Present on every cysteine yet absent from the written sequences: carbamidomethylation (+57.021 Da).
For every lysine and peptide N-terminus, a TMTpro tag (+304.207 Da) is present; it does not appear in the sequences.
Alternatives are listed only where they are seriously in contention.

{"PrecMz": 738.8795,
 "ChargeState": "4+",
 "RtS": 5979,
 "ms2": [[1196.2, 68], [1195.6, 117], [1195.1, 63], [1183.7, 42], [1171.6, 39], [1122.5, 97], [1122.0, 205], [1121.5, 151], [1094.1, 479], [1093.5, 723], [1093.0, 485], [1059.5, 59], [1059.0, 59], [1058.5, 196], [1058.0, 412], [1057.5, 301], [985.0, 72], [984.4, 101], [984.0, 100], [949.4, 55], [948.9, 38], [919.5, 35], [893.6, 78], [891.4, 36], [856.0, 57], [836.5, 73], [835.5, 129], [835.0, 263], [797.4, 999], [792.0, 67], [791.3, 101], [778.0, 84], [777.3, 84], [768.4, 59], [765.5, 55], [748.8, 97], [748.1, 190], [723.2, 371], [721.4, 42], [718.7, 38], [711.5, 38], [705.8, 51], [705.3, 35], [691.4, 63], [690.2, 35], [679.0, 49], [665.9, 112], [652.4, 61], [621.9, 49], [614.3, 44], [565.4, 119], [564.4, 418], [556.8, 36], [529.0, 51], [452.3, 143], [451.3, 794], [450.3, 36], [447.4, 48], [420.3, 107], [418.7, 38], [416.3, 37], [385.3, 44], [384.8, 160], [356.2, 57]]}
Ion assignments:
y1 +K	451.3
y2 +L	564.4
y3 +M[Oxidation]	711.5
y4 +G	768.4
y4^2	384.8
y5^2 +A	420.3
y9^2	691.4
y11^2 +TV	791.3
y12^2 +E	856.0
y13^2 +A	891.4
y14^2 +D	948.9
b3 +AFE	652.4
b4 +I	765.5
b6 +AG	893.6
b8 +YD	1171.6
b14^2	919.5
b15^2 +E	984.4
b16^2 +F	1057.5
b17^2 +A	1093.5
b18^2 +G	1122.0
b19^2 +M[Oxidation]	1195.1
b12-H2O^2	777.3
y1 13C	452.3
y2 13C	565.4
Hits:
1) AFEIAGYDAETVEHEFAGM[Oxidation]LK | very high, 99%
Modified residues: oxidation on M19; Calculated monoisotopic mass: 2951.4872 Da; Explained intensity: 41%; Backbone bonds with an ion: 15 of 20; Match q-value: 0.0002; Source protein: Aspartate--tRNA ligase (aspS, A0A291QBJ1); Residues: 497-517; Residues the ladder does not order: A1-E3, A5-G6, T11-V12, E13-H14

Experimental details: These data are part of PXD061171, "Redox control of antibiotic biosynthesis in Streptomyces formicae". The sample originates from Streptomyces formicae. Sample conditions: material: whole-cell biomass; medium: SFM agar; time: 5 days growth. Enzyme used for proteolysis: trypsin. The spectra come from Orbitrap Eclipse, and fragmentation was by CID. Fragment tolerance: 0.5 m/z.